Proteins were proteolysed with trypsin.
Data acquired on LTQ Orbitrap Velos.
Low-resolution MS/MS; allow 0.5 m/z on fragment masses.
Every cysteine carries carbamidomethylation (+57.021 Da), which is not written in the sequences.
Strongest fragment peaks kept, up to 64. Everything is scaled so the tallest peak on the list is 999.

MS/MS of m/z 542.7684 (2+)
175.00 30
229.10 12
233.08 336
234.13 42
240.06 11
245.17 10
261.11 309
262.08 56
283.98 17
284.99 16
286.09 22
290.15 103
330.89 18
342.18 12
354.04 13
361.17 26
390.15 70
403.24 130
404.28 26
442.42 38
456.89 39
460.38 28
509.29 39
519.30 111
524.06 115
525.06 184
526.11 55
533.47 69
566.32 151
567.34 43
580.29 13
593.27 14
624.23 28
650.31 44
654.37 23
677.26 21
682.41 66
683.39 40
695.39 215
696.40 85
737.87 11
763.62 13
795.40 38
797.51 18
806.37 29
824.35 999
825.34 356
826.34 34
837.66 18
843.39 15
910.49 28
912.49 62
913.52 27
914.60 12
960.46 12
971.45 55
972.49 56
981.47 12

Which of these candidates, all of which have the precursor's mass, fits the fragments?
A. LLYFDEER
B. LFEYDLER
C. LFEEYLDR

Option C.

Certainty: 99%
Assignments: {"y1": 175.00, "a2": 233.08, "b2": 261.11, "y2": 290.15, "b3": 390.15, "y3": 403.24, "y3+i": 404.28, "b4": 519.30, "y4": 566.32, "y4+i": 567.34, "a5": 654.37, "y5-H2O": 677.26, "b5": 682.41, "y5": 695.39, "y5+i": 696.40, "b6": 795.40, "y6-H2O": 806.37, "y6": 824.35, "y6+i": 825.34, "b7": 910.49, "y7": 971.45}